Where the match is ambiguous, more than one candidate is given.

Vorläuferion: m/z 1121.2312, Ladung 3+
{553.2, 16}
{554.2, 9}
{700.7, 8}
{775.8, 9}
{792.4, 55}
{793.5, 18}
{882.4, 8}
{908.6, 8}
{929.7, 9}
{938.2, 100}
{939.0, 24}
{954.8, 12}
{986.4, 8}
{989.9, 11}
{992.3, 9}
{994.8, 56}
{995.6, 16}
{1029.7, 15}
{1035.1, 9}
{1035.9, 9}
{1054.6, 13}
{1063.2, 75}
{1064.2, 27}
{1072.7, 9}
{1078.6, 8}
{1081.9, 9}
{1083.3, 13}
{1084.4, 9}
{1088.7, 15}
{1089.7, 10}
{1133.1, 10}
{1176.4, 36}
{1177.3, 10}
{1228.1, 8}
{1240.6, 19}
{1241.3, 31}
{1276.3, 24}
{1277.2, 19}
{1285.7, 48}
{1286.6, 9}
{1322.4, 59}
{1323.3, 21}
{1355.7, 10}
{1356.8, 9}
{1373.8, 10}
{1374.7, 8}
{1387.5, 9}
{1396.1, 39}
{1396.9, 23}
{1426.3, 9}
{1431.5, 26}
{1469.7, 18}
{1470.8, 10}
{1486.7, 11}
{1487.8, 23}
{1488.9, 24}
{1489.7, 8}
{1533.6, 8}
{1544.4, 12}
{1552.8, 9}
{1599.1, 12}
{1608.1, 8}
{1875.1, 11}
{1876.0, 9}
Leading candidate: EQQNAFYEILHLPN[Deamidated]LTEEQRN[Deamidated]GFIQSLK (very low, 30%) or EQQNAFYEILHLPNLTEEQRN[Deamidated]GFIQ[Deamidated]SLK (very low, 25%) or EQQN[Deamidated]AFYEILHLPNLTEEQRN[Deamidated]GFIQSLK (very low, 10%)
Neutral mass: 3360.672 Da
Peaks accounted for under the best match: 938.2: y16++; 1063.2: y18++ or y9+; 1322.4: y22++; 994.8: y17++; 792.4: y7+; 1285.7: b21++; 1396.1: y23++; 1176.4: y20++; 1241.3: y21++; 1488.9: y25++; 793.5: y7+ isotope; 1469.7: b12-NH3+; 553.2: b5-H2O+; 1054.6: y18-H2O++; 1486.7: b12+; 1373.8: b11+; 1470.8: b12-NH3+ isotope; 1355.7: b11-H2O+; 1387.5: b23++ or y23-H2O++; 1552.8: y26++; 1035.1: b26+++; 992.3: b8-H2O+; 929.7: y16-H2O++; 1356.8: b11-H2O+ isotope; 1078.6: y27+++; 1374.7: b11+ isotope; 1228.1: b20++; 882.4: y22+++

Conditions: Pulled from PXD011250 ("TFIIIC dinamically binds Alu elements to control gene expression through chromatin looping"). The sample under study is from Homo sapiens. Sample conditions: extract: chromatin immunoprecipitation, on-bead tryptic digest. Enzyme used for proteolysis: trypsin. Fragment spectra were generated by CID and measured on LTQ Orbitrap Velos. Low-resolution MS/MS; allow 0.5 m/z on fragment masses.